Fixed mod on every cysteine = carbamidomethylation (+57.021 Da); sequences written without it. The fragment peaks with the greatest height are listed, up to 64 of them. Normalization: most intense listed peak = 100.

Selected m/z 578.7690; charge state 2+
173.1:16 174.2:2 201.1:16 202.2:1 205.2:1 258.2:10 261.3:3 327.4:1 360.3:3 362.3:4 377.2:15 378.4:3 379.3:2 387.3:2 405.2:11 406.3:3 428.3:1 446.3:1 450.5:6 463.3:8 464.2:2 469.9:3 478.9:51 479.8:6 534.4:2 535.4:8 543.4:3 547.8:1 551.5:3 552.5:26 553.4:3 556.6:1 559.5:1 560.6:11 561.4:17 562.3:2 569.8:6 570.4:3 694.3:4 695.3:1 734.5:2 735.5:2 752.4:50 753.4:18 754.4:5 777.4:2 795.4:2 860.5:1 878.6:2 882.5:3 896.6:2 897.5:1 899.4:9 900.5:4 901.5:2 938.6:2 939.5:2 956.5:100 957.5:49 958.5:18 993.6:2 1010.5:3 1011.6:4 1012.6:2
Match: no reliable match

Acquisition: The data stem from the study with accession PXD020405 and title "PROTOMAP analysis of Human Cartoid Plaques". Source species: Homo sapiens. Sample conditions: material: carotid atherosclerotic plaque tissue; clinical group: carotid atherosclerosis; method: SDS-PAGE in-gel tryptic digest, label-free LC-MS/MS; fraction: gel band 17. Proteins were digested with trypsin. Fragment ions were generated by CID. Fragment masses are of low resolution, good to about 0.5 m/z.